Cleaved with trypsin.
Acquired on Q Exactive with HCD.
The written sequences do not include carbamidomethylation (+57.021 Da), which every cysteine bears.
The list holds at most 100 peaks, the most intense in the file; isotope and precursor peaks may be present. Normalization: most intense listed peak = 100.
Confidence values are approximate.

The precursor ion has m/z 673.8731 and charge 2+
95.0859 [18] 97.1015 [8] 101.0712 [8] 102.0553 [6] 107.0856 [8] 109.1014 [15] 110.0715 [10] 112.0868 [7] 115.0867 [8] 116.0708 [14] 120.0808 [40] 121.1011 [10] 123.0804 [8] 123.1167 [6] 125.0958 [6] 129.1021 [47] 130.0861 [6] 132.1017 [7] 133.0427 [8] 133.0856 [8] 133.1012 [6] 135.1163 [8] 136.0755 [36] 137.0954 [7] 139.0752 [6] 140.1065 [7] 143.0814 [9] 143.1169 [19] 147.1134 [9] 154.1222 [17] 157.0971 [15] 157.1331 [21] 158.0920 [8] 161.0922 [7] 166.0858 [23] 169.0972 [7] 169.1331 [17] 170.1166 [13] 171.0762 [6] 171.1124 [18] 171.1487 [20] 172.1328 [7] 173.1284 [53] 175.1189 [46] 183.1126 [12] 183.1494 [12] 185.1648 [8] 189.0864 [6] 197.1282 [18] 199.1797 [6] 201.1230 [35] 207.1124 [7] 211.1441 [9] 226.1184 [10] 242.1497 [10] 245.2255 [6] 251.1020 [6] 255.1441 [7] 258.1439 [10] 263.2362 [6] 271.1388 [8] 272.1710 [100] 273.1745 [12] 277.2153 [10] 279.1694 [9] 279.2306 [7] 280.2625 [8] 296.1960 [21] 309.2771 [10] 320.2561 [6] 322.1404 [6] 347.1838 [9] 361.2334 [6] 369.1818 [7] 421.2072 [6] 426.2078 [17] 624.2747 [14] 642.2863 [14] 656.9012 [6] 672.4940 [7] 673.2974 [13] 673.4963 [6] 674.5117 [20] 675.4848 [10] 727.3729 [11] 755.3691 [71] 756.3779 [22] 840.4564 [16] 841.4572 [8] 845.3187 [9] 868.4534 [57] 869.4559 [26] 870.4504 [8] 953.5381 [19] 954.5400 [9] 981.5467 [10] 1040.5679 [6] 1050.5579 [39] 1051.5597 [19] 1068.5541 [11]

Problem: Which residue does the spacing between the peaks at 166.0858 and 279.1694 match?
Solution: The peaks are 113.0836 apart, matching leucine or isoleucine (L/I) with residue mass 113.0841.

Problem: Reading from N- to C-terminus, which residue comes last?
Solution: F, that is, phenylalanine.

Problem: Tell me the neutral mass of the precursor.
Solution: Neutral mass = 2 × (m/z − 1.00728) = 1345.732 Da.

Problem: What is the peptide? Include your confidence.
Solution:
- RGPDESLLISLF	0.99

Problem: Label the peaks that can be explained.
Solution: 755.3691 -> b7; 868.4534 -> b8; 120.0808 -> Imm-F; 1050.5579 -> b10-H2O; 869.4559 -> b8 13C; 166.0858 -> y1; 756.3779 -> b7 13C; 953.5381 -> a9; 1051.5597 -> b10-H2O 13C; 426.2078 -> b4; 840.4564 -> a8; 642.2863 -> b6; 624.2747 -> b6-H2O; 727.3729 -> a7; 1068.5541 -> b10; 981.5467 -> b9; 279.1694 -> y2; 954.5400 -> a9 13C; 841.4572 -> a8 13C; 369.1818 -> b7-H2O++; 112.0868 -> Imm-R-NH3; 1040.5679 -> a10; 102.0553 -> Imm-E

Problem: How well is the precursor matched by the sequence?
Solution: Error +5.6 ppm vs. calculated m/z 673.8694.